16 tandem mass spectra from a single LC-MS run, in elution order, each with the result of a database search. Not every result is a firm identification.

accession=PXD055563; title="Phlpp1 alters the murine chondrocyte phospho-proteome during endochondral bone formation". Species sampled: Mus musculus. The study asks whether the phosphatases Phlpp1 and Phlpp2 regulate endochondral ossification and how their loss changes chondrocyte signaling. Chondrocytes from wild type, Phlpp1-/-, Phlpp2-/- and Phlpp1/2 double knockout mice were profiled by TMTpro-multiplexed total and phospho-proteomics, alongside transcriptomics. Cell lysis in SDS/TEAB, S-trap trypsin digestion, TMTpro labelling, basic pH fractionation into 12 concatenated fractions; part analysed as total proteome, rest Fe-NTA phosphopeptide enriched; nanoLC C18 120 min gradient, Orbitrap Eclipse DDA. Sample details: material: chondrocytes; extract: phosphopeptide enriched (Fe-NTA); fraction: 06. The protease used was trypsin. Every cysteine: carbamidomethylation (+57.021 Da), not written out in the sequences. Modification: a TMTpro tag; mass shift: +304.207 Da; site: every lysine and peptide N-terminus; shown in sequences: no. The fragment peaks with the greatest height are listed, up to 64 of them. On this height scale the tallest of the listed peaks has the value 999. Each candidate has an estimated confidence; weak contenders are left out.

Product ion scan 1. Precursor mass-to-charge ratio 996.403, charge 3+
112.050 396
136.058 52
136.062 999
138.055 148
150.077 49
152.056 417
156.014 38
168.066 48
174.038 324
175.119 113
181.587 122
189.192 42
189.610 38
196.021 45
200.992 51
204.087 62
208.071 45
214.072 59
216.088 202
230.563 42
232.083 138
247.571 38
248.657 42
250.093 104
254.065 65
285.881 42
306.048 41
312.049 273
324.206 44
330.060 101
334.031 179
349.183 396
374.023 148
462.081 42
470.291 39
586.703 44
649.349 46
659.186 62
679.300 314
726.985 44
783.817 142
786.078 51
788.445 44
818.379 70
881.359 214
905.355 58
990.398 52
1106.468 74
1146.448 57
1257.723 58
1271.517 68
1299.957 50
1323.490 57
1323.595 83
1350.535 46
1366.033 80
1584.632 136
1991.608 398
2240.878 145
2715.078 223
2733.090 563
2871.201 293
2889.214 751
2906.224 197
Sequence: SQESQSEQDSRS(+79.97)EEDSDSQDSSR
Conf.: 0.70
Next best: SQESQSEQDS(+79.97)RSEEDSDSQDSSR (0.15)
These differ only in where the modification sits.
Assigned peaks (first sequence): 175.119 y1; 349.183 y3; 679.300 y6; 881.359 y8; 649.349 b3; 1323.595 b9; 1323.490 y12-H3PO4; 783.817 y14-H3PO4^2+; 905.355 y16-H3PO4^2+; 2240.878 y20-H3PO4; 818.379 b12-H3PO4^2+; 1146.448 b17-NH3^2+; 990.398 parent-H2O^3+

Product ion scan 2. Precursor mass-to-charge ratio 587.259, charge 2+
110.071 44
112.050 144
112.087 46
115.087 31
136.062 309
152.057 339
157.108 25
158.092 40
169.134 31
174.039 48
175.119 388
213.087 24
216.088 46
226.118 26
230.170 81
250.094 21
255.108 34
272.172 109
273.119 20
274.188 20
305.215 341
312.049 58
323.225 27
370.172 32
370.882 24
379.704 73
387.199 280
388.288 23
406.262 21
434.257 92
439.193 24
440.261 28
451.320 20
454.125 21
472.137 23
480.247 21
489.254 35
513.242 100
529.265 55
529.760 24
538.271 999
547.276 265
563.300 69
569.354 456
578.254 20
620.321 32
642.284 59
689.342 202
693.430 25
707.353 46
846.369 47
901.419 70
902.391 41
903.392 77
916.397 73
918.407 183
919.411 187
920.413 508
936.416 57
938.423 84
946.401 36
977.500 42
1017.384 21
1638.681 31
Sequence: EEGS(+79.97)PDR
Conf.: 0.99
Assigned peaks: 175.119 y1; 387.199 y3; 434.257 b1; 563.300 b2; 620.321 b3; 157.108 y1-H2O; 158.092 y1-NH3; 273.119 y2-NH3; 370.172 y3-NH3; 513.242 y5-H3PO4; 642.284 y6-H3PO4; 689.342 b4-H3PO4; 901.419 b6-H3PO4; 406.262 a1; 538.271 parent-H3PO4^2+; 578.254 parent-H2O^2+; 112.087 Imm-R-NH3; 305.215 cleaved tag

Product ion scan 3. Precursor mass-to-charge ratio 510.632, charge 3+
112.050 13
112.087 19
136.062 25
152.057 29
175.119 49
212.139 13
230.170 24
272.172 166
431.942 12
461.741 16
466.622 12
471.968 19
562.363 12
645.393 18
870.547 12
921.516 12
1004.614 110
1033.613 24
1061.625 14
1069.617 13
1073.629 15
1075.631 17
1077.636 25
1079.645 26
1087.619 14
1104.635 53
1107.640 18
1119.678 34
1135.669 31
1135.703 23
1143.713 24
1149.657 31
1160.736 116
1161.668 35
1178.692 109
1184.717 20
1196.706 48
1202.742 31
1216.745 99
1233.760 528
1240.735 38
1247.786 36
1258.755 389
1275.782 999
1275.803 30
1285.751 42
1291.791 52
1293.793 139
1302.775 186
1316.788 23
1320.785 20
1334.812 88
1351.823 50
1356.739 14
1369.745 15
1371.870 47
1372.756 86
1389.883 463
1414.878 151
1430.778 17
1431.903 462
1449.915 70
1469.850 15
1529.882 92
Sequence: TRPKS(+79.97)PR
Conf.: 0.90
Assigned peaks: 175.119 y1; 272.172 y2; 562.363 b2; 870.547 y5-H3PO4; 1160.736 b5-H3PO4; 1529.882 parent; 112.087 Imm-R-NH3

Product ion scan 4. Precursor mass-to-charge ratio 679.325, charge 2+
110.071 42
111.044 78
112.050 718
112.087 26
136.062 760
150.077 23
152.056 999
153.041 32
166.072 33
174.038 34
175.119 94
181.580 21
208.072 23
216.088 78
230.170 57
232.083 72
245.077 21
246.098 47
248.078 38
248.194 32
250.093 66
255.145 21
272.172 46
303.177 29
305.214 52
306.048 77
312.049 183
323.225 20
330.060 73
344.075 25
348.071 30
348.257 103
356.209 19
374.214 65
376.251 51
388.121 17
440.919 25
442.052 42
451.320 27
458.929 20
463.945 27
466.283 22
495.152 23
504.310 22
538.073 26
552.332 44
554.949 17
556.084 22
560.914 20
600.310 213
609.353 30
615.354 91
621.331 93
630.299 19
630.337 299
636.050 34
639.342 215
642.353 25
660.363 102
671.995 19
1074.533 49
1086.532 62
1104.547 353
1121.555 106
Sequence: AAGSS(+79.97)PEAGAR
Conf.: 0.75
Next best: AAGS(+79.97)SPEAGAR (0.20)
These differ only in where the modification sits.
Assigned peaks (first sequence): 175.119 y1; 303.177 y3; 374.214 y4; 600.310 y6; 376.251 b1; 504.310 b3; 660.363 b5-H3PO4; 348.257 a1; 630.337 parent-H3PO4^2+; 112.087 Imm-R-NH3; 305.214 cleaved tag

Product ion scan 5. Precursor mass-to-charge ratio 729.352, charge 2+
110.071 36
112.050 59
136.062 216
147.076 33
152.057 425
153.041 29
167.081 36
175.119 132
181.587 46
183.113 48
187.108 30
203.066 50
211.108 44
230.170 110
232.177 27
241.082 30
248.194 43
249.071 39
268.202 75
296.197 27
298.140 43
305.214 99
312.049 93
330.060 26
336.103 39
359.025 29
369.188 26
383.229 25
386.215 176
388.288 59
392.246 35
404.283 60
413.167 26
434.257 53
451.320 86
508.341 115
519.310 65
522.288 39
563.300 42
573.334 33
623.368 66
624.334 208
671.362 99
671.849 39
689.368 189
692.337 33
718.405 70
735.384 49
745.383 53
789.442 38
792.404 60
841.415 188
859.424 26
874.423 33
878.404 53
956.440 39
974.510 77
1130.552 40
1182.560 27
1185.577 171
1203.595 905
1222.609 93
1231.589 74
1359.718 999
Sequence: VDSEGIS(+79.97)PNR
Conf.: 0.90
Assigned peaks: 175.119 y1; 386.215 y3; 404.283 b1; 519.310 b2; 735.384 b4; 792.404 b5; 369.188 y3-NH3; 841.415 y8-H3PO4; 956.440 y9-H3PO4; 974.510 b7-H3PO4; 305.214 cleaved tag

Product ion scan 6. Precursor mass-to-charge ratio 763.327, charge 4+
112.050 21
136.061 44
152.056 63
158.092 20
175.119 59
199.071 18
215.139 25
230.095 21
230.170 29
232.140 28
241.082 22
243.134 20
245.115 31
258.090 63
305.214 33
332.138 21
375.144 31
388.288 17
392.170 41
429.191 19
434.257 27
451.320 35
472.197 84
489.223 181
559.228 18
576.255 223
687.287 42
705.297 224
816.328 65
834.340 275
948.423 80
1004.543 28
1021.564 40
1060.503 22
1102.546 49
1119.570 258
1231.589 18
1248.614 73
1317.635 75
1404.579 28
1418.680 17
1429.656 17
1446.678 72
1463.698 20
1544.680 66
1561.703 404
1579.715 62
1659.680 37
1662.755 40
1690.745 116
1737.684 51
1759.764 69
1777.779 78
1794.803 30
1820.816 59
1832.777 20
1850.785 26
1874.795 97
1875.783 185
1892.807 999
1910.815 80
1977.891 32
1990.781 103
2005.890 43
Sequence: EREREDES(+79.97)EDESDILEESPCGR
Conf.: 0.95
Assigned peaks: 175.119 y1; 232.140 y2; 392.170 y3; 489.223 y4; 245.115 y4^2+; 576.255 y5; 705.297 y6; 834.340 y7; 1060.503 y9; 434.257 b1; 1004.543 b5; 1119.570 b6; 1248.614 b7; 1659.680 b10; 1990.781 b13; 158.092 y1-NH3; 375.144 y3-NH3; 472.197 y4-NH3; 559.228 y5-NH3; 687.287 y6-H2O; 816.328 y7-H2O; 1102.546 b6-NH3; 1231.589 b7-NH3; 1317.635 b8-H3PO4; 1446.678 b9-H3PO4; 1561.703 b10-H3PO4; 1690.745 b11-H3PO4; 1777.779 b12-H3PO4; 1892.807 b13-H3PO4; 2005.890 b14-H3PO4; 215.139 LE-CO internal; 230.095 PC-CO internal; 243.134 LE internal; 258.090 PC internal; 305.214 cleaved tag

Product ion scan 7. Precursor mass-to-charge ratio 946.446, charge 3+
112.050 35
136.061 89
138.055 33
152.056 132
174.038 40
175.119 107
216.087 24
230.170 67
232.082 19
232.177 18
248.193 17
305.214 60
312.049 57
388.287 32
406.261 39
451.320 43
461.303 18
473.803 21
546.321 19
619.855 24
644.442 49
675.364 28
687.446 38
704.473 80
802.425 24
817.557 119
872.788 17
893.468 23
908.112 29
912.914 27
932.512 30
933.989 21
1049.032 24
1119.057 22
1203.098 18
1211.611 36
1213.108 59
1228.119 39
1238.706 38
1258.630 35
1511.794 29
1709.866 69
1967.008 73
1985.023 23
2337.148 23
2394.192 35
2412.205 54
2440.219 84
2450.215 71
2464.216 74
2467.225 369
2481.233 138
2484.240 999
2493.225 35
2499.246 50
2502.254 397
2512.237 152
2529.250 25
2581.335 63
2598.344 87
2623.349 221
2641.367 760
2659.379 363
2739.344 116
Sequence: TAS(+79.97)ETRS(+79.97)EGSEYEEIPKR
Conf.: 0.70
Next best: TAS(+79.97)ETRSEGS(+79.97)EYEEIPKR (0.05); TASET(+79.97)RS(+79.97)EGSEYEEIPKR (0.05)
These differ only in where the modification sits.
Assigned peaks (first sequence): 175.119 y1; 704.473 y3; 817.557 y4; 473.803 y5^2+; 1238.706 y7; 619.855 y7^2+; 1511.794 y10; 406.261 b1; 687.446 y3-NH3; 1709.866 y12-H3PO4; 1967.008 y14-H3PO4; 546.321 b3-H3PO4; 675.364 b4-H3PO4; 932.512 b6-H3PO4; 305.214 cleaved tag

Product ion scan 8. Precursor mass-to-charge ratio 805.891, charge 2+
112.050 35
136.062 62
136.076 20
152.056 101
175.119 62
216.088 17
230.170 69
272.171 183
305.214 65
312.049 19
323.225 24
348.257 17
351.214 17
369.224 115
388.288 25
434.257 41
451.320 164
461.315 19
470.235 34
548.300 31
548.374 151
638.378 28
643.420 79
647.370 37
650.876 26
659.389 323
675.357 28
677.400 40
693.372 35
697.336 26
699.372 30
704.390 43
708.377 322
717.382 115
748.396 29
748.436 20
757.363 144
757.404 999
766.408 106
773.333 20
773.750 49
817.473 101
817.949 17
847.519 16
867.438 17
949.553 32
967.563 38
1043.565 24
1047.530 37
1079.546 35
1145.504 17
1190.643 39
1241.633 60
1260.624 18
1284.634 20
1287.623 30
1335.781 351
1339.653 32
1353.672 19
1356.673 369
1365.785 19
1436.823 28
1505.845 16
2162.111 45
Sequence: ENVGLPEES(+79.97)PR
Conf.: 0.90
Assigned peaks: 175.119 y1; 272.171 y2; 434.257 b1; 548.300 b2; 647.370 b3; 704.390 b4; 817.473 b5; 1043.565 b7; 470.235 y4-H3PO4; 1079.546 y10-H3PO4; 1241.633 b9-H3PO4; 305.214 cleaved tag

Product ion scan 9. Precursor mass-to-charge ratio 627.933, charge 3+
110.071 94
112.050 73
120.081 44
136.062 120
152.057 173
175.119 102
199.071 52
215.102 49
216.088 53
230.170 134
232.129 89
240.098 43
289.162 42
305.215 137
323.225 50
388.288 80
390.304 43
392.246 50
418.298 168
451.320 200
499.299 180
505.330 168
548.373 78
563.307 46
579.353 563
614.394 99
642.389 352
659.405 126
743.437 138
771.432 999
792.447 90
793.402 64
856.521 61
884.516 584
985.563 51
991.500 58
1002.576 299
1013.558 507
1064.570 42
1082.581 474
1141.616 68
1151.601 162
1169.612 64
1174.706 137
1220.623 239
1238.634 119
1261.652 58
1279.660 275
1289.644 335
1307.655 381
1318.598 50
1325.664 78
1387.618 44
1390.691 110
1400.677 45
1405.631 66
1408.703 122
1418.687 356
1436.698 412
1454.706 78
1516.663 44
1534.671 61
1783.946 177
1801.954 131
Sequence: ISHELESSS(+79.97)S(+79.97)EVN
Conf.: 0.45
Next best: ISHELES(+79.97)SSS(+79.97)EVN (0.15); ISHELESS(+79.97)SS(+79.97)EVN (0.15); ISHELESS(+79.97)S(+79.97)SEVN (0.15)
These differ only in where the modification sits.
Assigned peaks (first sequence): 232.129 y2; 418.298 b1; 505.330 b2; 642.389 b3; 771.432 b4; 884.516 b5; 1013.558 b6; 215.102 y2-NH3; 1082.581 b7-H2O; 1169.612 b8-H2O; 390.304 a1; 614.394 a3; 743.437 a4; 856.521 a5; 985.563 a6; 110.071 Imm-H; 305.215 cleaved tag

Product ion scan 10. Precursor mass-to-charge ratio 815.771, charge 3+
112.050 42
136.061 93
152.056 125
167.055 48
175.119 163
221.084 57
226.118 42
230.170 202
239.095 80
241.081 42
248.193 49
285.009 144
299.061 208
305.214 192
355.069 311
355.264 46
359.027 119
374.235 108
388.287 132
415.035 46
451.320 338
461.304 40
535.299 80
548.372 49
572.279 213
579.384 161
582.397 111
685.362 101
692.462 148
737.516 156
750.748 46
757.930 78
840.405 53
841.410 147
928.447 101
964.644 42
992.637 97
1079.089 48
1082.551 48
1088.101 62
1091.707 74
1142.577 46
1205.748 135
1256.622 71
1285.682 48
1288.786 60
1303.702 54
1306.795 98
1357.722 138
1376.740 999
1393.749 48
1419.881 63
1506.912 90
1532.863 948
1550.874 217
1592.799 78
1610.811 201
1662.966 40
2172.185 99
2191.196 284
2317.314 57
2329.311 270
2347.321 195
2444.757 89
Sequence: KPSAVNTLSSS(+79.97)LPQGDR
Conf.: 0.55
Next best: KPSAVNTLSS(+79.97)SLPQGDR (0.40)
These differ only in where the modification sits.
Assigned peaks (first sequence): 175.119 y1; 572.279 y5; 685.362 y6; 737.516 b1; 461.304 b3^2+; 992.637 b4; 1091.707 b5; 1205.748 b6; 1306.795 b7; 1419.881 b8; 1506.912 b9; 841.410 y8-H3PO4; 928.447 y9-H3PO4; 1142.577 y11-H3PO4; 1256.622 y12-H3PO4; 1610.811 y16-H3PO4; 1288.786 b7-H2O; 1662.966 b11-H3PO4; 964.644 a4; 305.214 cleaved tag

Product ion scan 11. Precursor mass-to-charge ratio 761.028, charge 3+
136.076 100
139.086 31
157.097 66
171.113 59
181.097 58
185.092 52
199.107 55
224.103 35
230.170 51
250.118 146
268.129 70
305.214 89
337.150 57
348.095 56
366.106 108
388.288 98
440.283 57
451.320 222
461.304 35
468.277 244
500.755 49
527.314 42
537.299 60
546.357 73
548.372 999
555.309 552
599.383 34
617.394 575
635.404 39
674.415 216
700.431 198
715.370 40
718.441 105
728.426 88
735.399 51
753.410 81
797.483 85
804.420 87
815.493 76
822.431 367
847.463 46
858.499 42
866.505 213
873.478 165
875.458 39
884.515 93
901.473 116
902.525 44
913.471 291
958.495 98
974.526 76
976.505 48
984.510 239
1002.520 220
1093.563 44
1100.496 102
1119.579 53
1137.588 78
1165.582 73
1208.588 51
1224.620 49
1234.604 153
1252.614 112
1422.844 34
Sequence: YSPTS(+79.97)PTYSPTS(+79.97)PK
Conf.: 0.95
Assigned peaks: 451.320 y1; 548.372 y2; 715.370 y3; 913.471 y5; 500.755 y6^2+; 468.277 b1; 555.309 b2; 753.410 b4; 617.394 y3-H3PO4; 718.441 y4-H3PO4; 815.493 y5-H3PO4; 902.525 y6-H3PO4; 537.299 b2-H2O; 735.399 b4-H2O; 822.431 b5-H3PO4; 1100.496 b7-H2O; 440.283 a1; 527.314 a2; 157.097 SP-CO internal; 171.113 PT-CO internal; 181.097 PT-H2O internal; 185.092 SP internal; 199.107 PT internal; 348.095 PTS(+79.97)-H2O internal; 366.106 PTS(+79.97) internal; 136.076 Imm-Y; 305.214 cleaved tag

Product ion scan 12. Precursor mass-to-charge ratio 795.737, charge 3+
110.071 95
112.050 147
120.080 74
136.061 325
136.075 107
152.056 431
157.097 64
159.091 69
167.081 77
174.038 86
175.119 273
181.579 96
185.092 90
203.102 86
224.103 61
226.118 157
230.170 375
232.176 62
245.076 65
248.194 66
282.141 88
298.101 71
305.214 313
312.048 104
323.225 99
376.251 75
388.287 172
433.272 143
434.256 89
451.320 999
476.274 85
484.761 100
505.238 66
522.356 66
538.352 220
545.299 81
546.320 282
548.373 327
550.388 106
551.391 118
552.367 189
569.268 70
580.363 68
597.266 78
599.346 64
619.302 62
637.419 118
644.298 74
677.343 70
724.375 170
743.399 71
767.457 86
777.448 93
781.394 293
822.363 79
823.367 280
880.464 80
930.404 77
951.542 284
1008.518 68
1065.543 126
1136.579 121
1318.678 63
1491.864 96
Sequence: GTT(+79.97)PPPPSWEPSSQTK
Conf.: 0.75
Next best: GT(+79.97)TPPPPSWEPSSQTK (0.15)
These differ only in where the modification sits.
Assigned peaks (first sequence): 451.320 y1; 552.367 y2; 767.457 y4; 951.542 y6; 476.274 y6^2+; 644.298 b3; 546.320 b3-H3PO4; 597.266 PPSWE internal; 159.091 Imm-W; 305.214 cleaved tag

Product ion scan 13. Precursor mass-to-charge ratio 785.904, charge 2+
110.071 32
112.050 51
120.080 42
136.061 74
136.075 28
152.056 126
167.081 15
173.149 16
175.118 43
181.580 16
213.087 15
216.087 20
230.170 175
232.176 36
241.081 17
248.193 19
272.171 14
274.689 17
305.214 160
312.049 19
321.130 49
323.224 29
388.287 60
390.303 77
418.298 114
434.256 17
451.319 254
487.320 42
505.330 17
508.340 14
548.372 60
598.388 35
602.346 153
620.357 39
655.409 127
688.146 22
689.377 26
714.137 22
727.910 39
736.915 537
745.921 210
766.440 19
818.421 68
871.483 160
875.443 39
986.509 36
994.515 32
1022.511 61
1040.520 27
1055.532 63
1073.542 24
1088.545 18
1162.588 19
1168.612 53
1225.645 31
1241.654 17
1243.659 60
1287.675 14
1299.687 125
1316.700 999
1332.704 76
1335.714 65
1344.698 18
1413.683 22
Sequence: IS(+79.97)DSEGFK
Conf.: 0.95
Assigned peaks: 451.319 y1; 598.388 y2; 655.409 y3; 871.483 y5; 986.509 y6; 418.298 b1; 766.440 y4-H2O; 1055.532 y7-H3PO4; 487.320 b2-H3PO4; 602.346 b3-H3PO4; 689.377 b4-H3PO4; 818.421 b5-H3PO4; 875.443 b6-H3PO4; 1022.511 b7-H3PO4; 390.303 a1; 736.915 parent-H3PO4^2+; 120.080 Imm-F; 305.214 cleaved tag

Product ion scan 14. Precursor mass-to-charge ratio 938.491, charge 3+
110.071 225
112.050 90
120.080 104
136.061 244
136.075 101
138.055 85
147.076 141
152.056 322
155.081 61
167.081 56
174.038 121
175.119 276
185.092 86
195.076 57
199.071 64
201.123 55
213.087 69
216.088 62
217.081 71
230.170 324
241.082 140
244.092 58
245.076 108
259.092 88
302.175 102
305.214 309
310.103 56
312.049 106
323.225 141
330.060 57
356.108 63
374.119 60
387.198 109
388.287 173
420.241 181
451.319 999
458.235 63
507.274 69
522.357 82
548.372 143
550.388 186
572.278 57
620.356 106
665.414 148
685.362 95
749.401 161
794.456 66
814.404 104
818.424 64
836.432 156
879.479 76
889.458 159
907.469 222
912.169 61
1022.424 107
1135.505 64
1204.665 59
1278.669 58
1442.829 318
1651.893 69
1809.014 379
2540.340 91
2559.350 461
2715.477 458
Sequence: DSLESAPSLS(+79.97)PVKELNAPDR
Conf.: 0.80
Next best: DSLESAPS(+79.97)LSPVKELNAPDR (0.20)
These differ only in where the modification sits.
Assigned peaks (first sequence): 175.119 y1; 387.198 y3; 458.235 y4; 572.278 y5; 685.362 y6; 814.404 y7; 1442.829 y10; 420.241 b1; 507.274 b2; 620.356 b3; 749.401 b4; 836.432 b5; 907.469 b6; 1809.014 y14-H3PO4; 818.424 b5-H2O; 889.458 b6-H2O; 879.479 a6; 305.214 cleaved tag

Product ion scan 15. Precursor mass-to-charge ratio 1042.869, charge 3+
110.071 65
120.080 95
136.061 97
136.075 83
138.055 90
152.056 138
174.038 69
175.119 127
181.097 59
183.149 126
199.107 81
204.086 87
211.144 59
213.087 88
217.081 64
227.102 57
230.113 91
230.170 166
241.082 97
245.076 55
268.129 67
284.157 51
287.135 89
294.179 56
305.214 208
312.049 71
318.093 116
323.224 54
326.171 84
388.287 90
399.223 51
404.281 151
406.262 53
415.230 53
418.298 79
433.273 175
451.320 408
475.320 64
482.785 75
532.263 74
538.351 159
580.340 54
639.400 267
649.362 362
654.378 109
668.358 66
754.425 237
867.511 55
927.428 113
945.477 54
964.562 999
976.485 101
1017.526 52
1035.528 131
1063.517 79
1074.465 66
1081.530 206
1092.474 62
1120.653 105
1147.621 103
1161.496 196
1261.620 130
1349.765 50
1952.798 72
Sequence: QFS(+79.97)PTM(+15.99)SPTLSSITQGVPLDTSK
Conf.: 0.99
Assigned peaks: 451.320 y1; 538.351 y2; 639.400 y3; 754.425 y4; 867.511 y5; 964.562 y6; 482.785 y6^2+; 1120.653 y8; 1349.765 y10; 433.273 b1; 580.340 b2; 1092.474 b6; 649.362 b3-H3PO4; 927.428 b5-H2O; 1074.465 b6-H2O; 1081.530 b7-H3PO4; 1161.496 b7-H2O; 181.097 PT-H2O internal; 183.149 PL-CO internal; 199.107 PT internal; 211.144 PL internal; 217.081 DT internal; 230.113 TQ internal; 287.135 TQG internal; 326.171 PLD internal; 399.223 SPTL internal; 120.080 Imm-F; 305.214 cleaved tag

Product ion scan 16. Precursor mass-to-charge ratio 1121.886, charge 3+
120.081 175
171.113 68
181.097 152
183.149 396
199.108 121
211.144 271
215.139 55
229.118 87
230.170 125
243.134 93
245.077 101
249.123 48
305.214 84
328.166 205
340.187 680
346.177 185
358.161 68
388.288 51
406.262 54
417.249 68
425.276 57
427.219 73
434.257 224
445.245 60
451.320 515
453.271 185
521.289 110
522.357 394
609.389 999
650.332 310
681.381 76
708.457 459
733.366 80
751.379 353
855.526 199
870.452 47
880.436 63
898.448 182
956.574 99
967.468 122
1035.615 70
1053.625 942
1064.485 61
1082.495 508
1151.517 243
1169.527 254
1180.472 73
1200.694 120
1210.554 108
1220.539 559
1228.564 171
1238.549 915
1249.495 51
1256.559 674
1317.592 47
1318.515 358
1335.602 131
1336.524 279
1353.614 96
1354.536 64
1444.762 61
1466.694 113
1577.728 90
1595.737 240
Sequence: ESETFS(+79.97)DSSPIEIIDEFPTFVSAK
Conf.: 0.95
Assigned peaks: 451.320 y1; 522.357 y2; 609.389 y3; 708.457 y4; 855.526 y5; 956.574 y6; 1053.625 y7; 1200.694 y8; 1444.762 y10; 434.257 b1; 521.289 b2; 650.332 b3; 751.379 b4; 898.448 b5; 1180.472 b7; 1354.536 b9; 1035.615 y7-H2O; 733.366 b4-H2O; 880.436 b5-H2O; 967.468 b6-H3PO4; 1082.495 b7-H3PO4; 1169.527 b8-H3PO4; 1249.495 b8-H2O; 1256.559 b9-H3PO4; 1336.524 b9-H2O; 1353.614 b10-H3PO4; 1466.694 b11-H3PO4; 1595.737 b12-H3PO4; 406.262 a1; 870.452 a5; 171.113 PT-CO internal; 181.097 PT-H2O internal; 183.149 PI-CO internal; 199.108 PT internal; 211.144 PI internal; 215.139 IE-CO internal; 229.118 ID internal; 243.134 IE internal; 245.077 DE internal; 249.123 TF internal; 328.166 FPT-H2O internal; 340.187 PIE internal; 346.177 FPT internal; 358.161 IDE internal; 427.219 SPIE internal; 445.245 PTFV internal; 453.271 PIEI internal; 681.381 PIEIID internal; 120.081 Imm-F; 305.214 cleaved tag